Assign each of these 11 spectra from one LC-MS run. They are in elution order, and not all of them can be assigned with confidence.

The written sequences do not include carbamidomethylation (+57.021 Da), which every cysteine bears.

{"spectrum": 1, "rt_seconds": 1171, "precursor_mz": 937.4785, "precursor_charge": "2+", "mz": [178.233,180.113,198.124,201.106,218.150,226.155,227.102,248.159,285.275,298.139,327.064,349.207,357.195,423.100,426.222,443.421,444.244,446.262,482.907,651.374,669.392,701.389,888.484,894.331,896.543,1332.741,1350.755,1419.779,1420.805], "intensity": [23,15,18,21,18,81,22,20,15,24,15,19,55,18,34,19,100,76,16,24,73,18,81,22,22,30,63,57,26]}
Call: MPKS(ph)PVEEVKPKPEAK, fairly high, 90%
Modified residues: phosphorylation on S4
Calculated monoisotopic mass: 1872.9420 Da
Precursor error: +0.2 ppm
From protein: Neurofilament medium polypeptide (Nefm, P08553)
Position in protein: 607-622
Protein's organism: Mus musculus
Stretches of unproven order: M1-K3, P5-E8, V9-K10, P11-K12, P13-E14, A15-K16
Explained peaks:
| m/z | ion |
|---|---|
| 444.244 | y4 |
| 888.484 | parent-H3PO4^2 |
| 226.155 | PK internal |
| 669.392 | y6 |
| 1350.755 | y12 |
| 1419.779 | y13-H3PO4 |
| 357.195 | b3 |
| 426.222 | b4-H3PO4 |
| 1332.741 | b12-H3PO4 |
| 298.139 | PEA internal |
| 651.374 | y6-H2O |
| 896.543 | y8 |
| 227.102 | PE internal |
| 201.106 | a2 |
| 218.150 | y2 |

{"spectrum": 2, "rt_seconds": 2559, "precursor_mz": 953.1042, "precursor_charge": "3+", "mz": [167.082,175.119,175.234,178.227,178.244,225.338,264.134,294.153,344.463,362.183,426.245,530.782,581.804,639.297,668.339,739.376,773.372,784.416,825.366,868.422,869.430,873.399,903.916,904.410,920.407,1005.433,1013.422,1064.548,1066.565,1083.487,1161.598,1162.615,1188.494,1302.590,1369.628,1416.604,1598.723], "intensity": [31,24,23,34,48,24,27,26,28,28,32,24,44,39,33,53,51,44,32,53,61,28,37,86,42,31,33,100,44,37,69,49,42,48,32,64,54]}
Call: ELHYGREESGEQLS(ph)PPVEAGQGPPGR isolated at M+1, fairly high, 85%; or anything else, very low, 15%
Modified residues: phosphorylation on S14
Calculated monoisotopic mass: 2855.2876 Da
From protein: Zinc finger and BTB domain containing 16 (Zbtb16, Q3UQ17)
Position in protein: 294-319
Protein's organism: Mus musculus
Stretches of unproven order: E1-S14, P16-V17, G20-G22, P23-G25
Explained peaks:
| m/z | ion |
|---|---|
| 1064.548 | y11 |
| 1161.598 | y12 |
| 869.430 | y9 isotope |
| 739.376 | y8 |
| 868.422 | y9 |
| 1083.487 | b9-H2O |
| 668.339 | y7 |
| 426.245 | y4 |
| 362.183 | b3-H2O |
| 175.119 | y1 |

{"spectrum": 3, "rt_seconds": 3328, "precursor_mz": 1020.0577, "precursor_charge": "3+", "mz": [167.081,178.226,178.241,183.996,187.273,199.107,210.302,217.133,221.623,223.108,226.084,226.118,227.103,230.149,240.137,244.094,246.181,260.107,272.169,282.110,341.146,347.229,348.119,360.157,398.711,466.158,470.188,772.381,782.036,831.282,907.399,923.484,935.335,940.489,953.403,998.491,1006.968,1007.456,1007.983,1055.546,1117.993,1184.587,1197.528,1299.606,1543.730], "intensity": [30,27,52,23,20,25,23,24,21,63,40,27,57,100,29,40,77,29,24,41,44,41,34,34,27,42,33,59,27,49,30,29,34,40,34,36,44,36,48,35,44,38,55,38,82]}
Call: YS(ph)DTTDS(ph)DPENEPFDEDQHSQITKV isolated at M+1, very low, 30%; or YS(ph)DTT(ph)DSDPENEPFDEDQHSQITKV isolated at M+1, very low, 20%; or YS(ph)DT(ph)TDSDPENEPFDEDQHSQITKV isolated at M+1, very low, 20%; or YSDTT(ph)DS(ph)DPENEPFDEDQHSQITKV isolated at M+1, very low, 5%; or anything else, very low, 25%
Explained peaks under the best match:
| m/z | ion |
|---|---|
| 1543.730 | y13 |
| 246.181 | y2 |
| 772.381 | y13^2 |
| 1006.968 | y17^2 |
| 341.146 | PEN internal |
| 347.229 | y3 |
| 1299.606 | y11 |
| 1184.587 | y10 |
| 1055.546 | y9 |
| 348.119 | b3-H3PO4 |
| 360.157 | PFD internal |
| 470.188 | PENE internal |
| 923.484 | y8-NH3 |

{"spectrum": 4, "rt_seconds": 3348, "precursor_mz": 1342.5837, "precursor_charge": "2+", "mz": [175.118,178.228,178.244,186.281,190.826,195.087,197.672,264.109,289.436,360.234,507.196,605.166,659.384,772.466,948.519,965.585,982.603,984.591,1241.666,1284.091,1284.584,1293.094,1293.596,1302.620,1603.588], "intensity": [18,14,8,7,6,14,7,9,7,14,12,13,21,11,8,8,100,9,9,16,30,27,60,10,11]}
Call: HGS(ph)GADSDYENTQSGDPLLGLEGKR isolated at M+1, medium, 80%; or HGSGADS(ph)DYENTQSGDPLLGLEGKR isolated at M+1, very low, 5%; or anything else, very low, 15%
From protein: ARF GTPase-activating protein GIT1 (Git1, Q68FF6)
Position in protein: 599-623
Protein's organism: Mus musculus
Explained peaks under the best match:
| m/z | ion |
|---|---|
| 982.603 | y9 |
| 1293.596 | parent-H3PO4^2 isotope |
| 1293.094 | parent-H3PO4^2 |
| 659.384 | y6 |
| 175.118 | y1 |
| 360.234 | y3 |
| 195.087 | b2 |
| 605.166 | b6 |
| 507.196 | b6-H3PO4 |
| 1603.588 | b16-H3PO4 |
| 772.466 | y7 |
| 264.109 | b3-H3PO4 |
| 1241.666 | y12 |
| 965.585 | y9-NH3 |

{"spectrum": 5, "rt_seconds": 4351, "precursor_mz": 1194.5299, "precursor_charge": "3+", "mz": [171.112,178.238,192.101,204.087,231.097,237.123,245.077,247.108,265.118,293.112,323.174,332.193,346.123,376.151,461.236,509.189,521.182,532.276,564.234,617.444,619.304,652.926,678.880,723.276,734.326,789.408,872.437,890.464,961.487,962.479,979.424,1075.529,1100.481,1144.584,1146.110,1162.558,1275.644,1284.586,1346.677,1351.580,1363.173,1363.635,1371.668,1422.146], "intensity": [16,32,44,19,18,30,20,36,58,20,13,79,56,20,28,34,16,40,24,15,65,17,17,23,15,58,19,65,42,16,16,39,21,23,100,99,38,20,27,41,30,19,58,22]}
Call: YTEDMTPTEQT(ph)PRGSMESLALSNATGLSAEGGAK isolated at M+1, low, 45%; or YTEDMTPTEQTPRGS(ph)MESLALSNATGLSAEGGAK isolated at M+1, very low, 20%; or YTEDMTPTEQTPRGSMES(ph)LALSNATGLSAEGGAK isolated at M+1, very low, 15%; or YTEDMTPT(ph)EQTPRGSMESLALSNATGLSAEGGAK isolated at M+1, very low, 5%; or anything else, very low, 15%
From protein: Prickle-like protein 2 (Prickle2, Q80Y24)
Position in protein: 530-563
Protein's organism: Mus musculus
Explained peaks under the best match:
| m/z | ion |
|---|---|
| 1162.558 | y13 |
| 332.193 | y4 |
| 619.304 | y7 |
| 890.464 | y10 |
| 1371.668 | y28-H3PO4^2 |
| 265.118 | b2 |
| 789.408 | y9 |
| 346.123 | TED internal |
| 961.487 | y11 |
| 532.276 | y6 |
| 1075.529 | y12 |
| 1275.644 | y14 |
| 247.108 | b2-H2O |
| 509.189 | b4 |
| 237.123 | a2 |
| 461.236 | y5 |
| 1346.677 | y15 |
| 723.276 | b6-H2O |
| 376.151 | b3-H2O |
| 245.077 | ED internal |
| 872.437 | y10-H2O |
| 1363.635 | y27-NH3^2 |
| 231.097 | TE internal |
| 171.112 | GL internal |

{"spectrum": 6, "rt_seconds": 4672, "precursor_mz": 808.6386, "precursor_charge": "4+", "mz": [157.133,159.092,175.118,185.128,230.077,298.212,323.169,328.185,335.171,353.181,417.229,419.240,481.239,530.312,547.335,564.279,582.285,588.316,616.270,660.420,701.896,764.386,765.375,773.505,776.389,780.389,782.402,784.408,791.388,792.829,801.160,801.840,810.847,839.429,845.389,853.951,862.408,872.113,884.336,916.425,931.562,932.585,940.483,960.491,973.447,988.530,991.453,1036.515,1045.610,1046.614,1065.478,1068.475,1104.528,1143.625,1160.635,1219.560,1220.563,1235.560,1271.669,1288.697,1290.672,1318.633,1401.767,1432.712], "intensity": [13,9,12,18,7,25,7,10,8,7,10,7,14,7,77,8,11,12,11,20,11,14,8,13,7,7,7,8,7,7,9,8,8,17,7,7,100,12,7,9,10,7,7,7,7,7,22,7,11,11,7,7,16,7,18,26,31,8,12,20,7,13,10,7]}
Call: PGPTQTLS(ph)PN(deam)GENNNDIIQDNGTIIPFRK, low, 55%; or PGPTQTLS(ph)PNGENNN(deam)DIIQDNGTIIPFRK, very low, 10%; or PGPTQTLS(ph)PNGENN(deam)NDIIQDNGTIIPFRK, very low, 10%; or PGPTQTLS(ph)PNGEN(deam)NNDIIQDNGTIIPFRK, very low, 10%; or anything else, very low, 15%
From protein: Microtubule-associated protein RP/EB family member 2 (Mapre2, Q8R001)
Position in protein: 2-30
Protein's organism: Mus musculus
Explained peaks under the best match:
| m/z | ion |
|---|---|
| 547.335 | y4 |
| 660.420 | y5 |
| 1288.697 | y11 |
| 1160.635 | y10 |
| 764.386 | b8-H3PO4 |
| 481.239 | b5 |
| 773.505 | y6 |
| 1271.669 | y11-NH3 |
| 1046.614 | y9 isotope |
| 582.285 | b6 |
| 1045.610 | y9 |
| 931.562 | y8 |
| 1401.767 | y12 |
| 335.171 | b4-H2O |
| 564.279 | b6-H2O |
| 353.181 | b4 |
| 530.312 | y4-NH3 |
| 1143.625 | y10-NH3 |

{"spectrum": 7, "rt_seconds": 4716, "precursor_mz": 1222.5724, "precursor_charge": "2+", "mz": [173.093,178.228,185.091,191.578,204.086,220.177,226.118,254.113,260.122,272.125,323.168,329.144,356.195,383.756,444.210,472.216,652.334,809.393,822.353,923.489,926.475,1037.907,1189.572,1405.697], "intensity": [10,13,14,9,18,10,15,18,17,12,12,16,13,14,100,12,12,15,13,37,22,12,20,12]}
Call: EVGWVQQVPNTTT(ph)PPATLPSSGP isolated at M+1, low, 45%; or EVGWVQQVPNT(ph)TTPPATLPSSGP isolated at M+1, very low, 15%; or EVGWVQQVPNTT(ph)TPPATLPSSGP isolated at M+1, very low, 10%; or EVGWVQQVPN(deam)T(ph)TTPPATLPSSGP, very low, 10%
From protein: Cytoglobin (Cygb, Q9CX80)
Position in protein: 168-190
Protein's organism: Mus musculus
Explained peaks under the best match:
| m/z | ion |
|---|---|
| 444.210 | y5 |
| 923.489 | y10 |
| 926.475 | b8 |
| 254.113 | PSS-H2O internal |
| 260.122 | y3 |
| 329.144 | y4-H2O |
| 809.393 | b7-H2O |
| 185.091 | PS internal |
| 356.195 | VQQ internal |
| 272.125 | PSS internal |
| 472.216 | b4 |
| 173.093 | y2 |

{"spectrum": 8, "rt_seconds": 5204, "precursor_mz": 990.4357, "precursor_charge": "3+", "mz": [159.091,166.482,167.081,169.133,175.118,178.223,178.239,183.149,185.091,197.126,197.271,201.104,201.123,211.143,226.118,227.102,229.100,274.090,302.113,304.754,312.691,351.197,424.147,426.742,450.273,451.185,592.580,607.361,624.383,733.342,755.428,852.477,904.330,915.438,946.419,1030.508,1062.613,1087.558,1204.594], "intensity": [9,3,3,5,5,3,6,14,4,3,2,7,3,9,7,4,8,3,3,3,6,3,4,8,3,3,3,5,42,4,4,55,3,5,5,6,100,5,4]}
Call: GSWDSQQDGSGYES(ph)DGAVPLPMPGPVVR isolated at M+1, very low, 20%; or GSWDSQQDGS(ph)GYESDGAVPLPMPGPVVR isolated at M+1, very low, 15%; or GSWDSQQDGSGY(ph)ESDGAVPLPMPGPVVR isolated at M+1, very low, 15%; or GS(ph)WDSQQDGSGYESDGAVPLPMPGPVVR isolated at M+1, very low, 5%; or anything else, low, 45%
Explained peaks under the best match:
| m/z | ion |
|---|---|
| 1062.613 | y10 |
| 852.477 | y8 |
| 624.383 | y6 |
| 183.149 | PL-CO internal |
| 159.091 | imm. W |
| 211.143 | PL internal |
| 229.100 | PM internal |
| 426.742 | y8^2 |
| 201.104 | PM-CO internal |
| 312.691 | y6^2 |
| 175.118 | y1 |
| 607.361 | y6-NH3 |
| 755.428 | y7 |
| 904.330 | b8 |
| 450.273 | PGPVV internal |
| 302.113 | WD internal |

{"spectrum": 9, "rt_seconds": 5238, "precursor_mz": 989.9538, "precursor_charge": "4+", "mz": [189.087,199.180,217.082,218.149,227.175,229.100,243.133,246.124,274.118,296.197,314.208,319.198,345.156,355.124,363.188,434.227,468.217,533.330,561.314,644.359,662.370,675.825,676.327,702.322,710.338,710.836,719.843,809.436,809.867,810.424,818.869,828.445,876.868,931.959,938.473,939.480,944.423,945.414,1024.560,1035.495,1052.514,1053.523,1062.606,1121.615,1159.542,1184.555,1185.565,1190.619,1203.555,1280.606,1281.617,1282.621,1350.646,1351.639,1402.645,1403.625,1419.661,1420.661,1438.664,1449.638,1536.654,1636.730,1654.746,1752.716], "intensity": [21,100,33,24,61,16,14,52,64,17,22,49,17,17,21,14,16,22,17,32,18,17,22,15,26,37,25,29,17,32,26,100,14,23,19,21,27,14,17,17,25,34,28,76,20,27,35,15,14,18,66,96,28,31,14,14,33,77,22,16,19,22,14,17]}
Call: SWASLFHDSKPSASSPMAY(ph)VETKCSPPVPSPLASEK isolated at M+1, very low, 35%; or SWASLFHDSKPSASSPMAYVETKCS(ph)PPVPSPLASEK isolated at M+1, very low, 30%; or SWASLFHDSKPSASS(ph)PMAYVETKCSPPVPSPLASEK isolated at M+1, very low, 10%; or SWASLFHDSKPSASSPMAYVET(ph)KCSPPVPSPLASEK isolated at M+1, very low, 5%; or anything else, very low, 20%
From protein: Ubiquitin carboxyl-terminal hydrolase 10 (Usp10, P52479)
Position in protein: 335-370
Protein's organism: Mus musculus
Explained peaks under the best match:
| m/z | ion |
|---|---|
| 828.445 | y8 |
| 1121.615 | y11 |
| 274.118 | b2 |
| 246.124 | a2 |
| 644.359 | y6 |
| 810.424 | y8-H2O |
| 1351.639 | y13-NH3 |
| 944.423 | b8 |
| 1184.555 | y21^2 |
| 676.327 | y13-NH3^2 |
| 363.188 | y3 |
| 1159.542 | b10 |
| 561.314 | y11^2 |
| 345.156 | b3 |
| 1024.560 | y10 |
| 468.217 | HDSK internal |
| 434.227 | y4 |

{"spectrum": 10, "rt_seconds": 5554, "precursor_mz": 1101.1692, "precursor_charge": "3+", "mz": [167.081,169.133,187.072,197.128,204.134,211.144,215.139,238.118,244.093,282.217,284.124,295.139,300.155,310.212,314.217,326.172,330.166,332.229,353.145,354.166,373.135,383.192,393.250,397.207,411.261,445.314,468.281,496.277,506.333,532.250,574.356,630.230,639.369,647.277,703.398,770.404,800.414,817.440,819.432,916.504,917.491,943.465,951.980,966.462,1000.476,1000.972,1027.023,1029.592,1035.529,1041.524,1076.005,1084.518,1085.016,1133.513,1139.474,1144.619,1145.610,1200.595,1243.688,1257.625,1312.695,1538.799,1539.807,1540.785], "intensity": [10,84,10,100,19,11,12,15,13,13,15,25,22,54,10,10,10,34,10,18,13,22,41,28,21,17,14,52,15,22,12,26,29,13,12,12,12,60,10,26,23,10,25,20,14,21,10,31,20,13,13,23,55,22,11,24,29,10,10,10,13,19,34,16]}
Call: ADLPVITIDPAS(ph)PQS(ph)PES(ph)VDLVNEELKGK, low, 55%; or ADLPVIT(ph)IDPASPQS(ph)PES(ph)VDLVNEELKGK, very low, 15%; or ADLPVIT(ph)IDPAS(ph)PQSPES(ph)VDLVNEELKGK, very low, 15%; or ADLPVIT(ph)IDPAS(ph)PQS(ph)PESVDLVNEELKGK, very low, 5%; or anything else, very low, 10%
From protein: Sodium/hydrogen exchanger 1 (Slc9a1, Q61165)
Position in protein: 716-744
Protein's organism: Mus musculus
Explained peaks under the best match:
| m/z | ion |
|---|---|
| 817.440 | y7 |
| 310.212 | LPV internal |
| 496.277 | b5 |
| 332.229 | y3 |
| 1539.807 | y14-H3PO4 isotope |
| 1029.592 | y9 |
| 639.369 | PVITID internal |
| 397.207 | b4 |
| 916.504 | y8 |
| 1144.619 | y10 |
| 300.155 | b3 |
| 1133.513 | y20-H3PO4^2 |
| 411.261 | PVIT internal |
| 204.134 | y2 |
| 1538.799 | y14-H3PO4 |
| 445.314 | y4 |
| 284.124 | DPA internal |
| 468.281 | a5 |
| 373.135 | NEE internal |
| 574.356 | y5 |
| 800.414 | y7-NH3 |
| 703.398 | y6 |
| 326.172 | DLP internal |
| 187.072 | b2 |
| 314.217 | y3-H2O |
| 330.166 | TID internal |
| 1243.688 | y11 |

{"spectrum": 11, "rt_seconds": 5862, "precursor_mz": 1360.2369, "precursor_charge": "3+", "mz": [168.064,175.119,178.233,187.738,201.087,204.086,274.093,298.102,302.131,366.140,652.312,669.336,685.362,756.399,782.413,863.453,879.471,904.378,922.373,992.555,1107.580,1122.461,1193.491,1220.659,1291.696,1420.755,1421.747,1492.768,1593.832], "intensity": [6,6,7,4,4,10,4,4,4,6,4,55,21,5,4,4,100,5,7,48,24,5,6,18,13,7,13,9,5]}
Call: EADLSDQYEAACESACSEAES(ph)TTAEALDLPLPSYFR isolated at M+2, very low, 20%; or EADLSDQYEAACESACS(ph)EAESTTAEALDLPLPSYFR isolated at M+2, very low, 20%; or EADLSDQYEAACES(ph)ACSEAESTTAEALDLPLPSYFR isolated at M+2, very low, 20%; or EADLSDQYEAACESACSEAEST(ph)TAEALDLPLPSYFR isolated at M+2, very low, 15%; or anything else, very low, 25%
Explained peaks under the best match:
| m/z | ion |
|---|---|
| 879.471 | y7 |
| 669.336 | y5 |
| 992.555 | y8 |
| 1107.580 | y9 |
| 1220.659 | y10 |
| 1291.696 | y11 |
| 1421.747 | y12 isotope |
| 1420.755 | y12 |
| 922.373 | b8 |
| 175.119 | y1 |
| 1193.491 | b11 |
| 904.378 | b8-H2O |
| 1122.461 | b10 |
| 652.312 | y5-NH3 |
| 782.413 | y6 |
| 302.131 | TAE internal |
| 201.087 | b2 |
| 298.102 | b3-H2O |

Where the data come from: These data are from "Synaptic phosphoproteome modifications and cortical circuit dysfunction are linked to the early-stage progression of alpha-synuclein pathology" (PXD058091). Biological source: Mus musculus. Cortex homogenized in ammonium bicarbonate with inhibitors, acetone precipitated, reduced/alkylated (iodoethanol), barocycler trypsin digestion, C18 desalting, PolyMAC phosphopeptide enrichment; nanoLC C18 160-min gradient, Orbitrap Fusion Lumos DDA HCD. Experimental condition: strain: C57; material: sensorimotor cortex homogenate; treatment: alpha-synuclein preformed fibrils; time: 3 months post-injection; extract: phosphopeptide enrichment (PolyMAC). Peptides were generated by digestion with trypsin. For these measurements the instrument was Orbitrap Fusion Lumos and fragmentation was done by HCD.